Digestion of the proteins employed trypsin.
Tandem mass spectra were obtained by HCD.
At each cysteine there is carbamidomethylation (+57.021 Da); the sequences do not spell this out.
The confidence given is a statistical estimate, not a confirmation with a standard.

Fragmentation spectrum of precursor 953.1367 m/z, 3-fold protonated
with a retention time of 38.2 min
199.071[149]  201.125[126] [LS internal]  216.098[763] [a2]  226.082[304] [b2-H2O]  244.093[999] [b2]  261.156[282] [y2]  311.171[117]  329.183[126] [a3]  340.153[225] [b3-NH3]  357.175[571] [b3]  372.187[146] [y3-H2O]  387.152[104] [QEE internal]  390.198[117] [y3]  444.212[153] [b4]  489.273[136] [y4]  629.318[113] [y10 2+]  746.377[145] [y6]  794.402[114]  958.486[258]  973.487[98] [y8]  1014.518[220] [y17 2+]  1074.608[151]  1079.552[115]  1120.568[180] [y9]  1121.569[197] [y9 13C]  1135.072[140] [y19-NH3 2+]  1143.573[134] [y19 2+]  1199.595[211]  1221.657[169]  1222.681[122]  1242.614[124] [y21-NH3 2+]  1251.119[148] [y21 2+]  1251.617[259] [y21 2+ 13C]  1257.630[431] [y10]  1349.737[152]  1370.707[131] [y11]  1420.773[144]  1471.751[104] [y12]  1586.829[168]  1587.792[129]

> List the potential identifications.
NELSQEEINTLDTIHFNLEQVENK - very strong, 99%

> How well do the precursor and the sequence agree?
Using the theoretical m/z of 953.1332, one obtains an error of +3.7 ppm.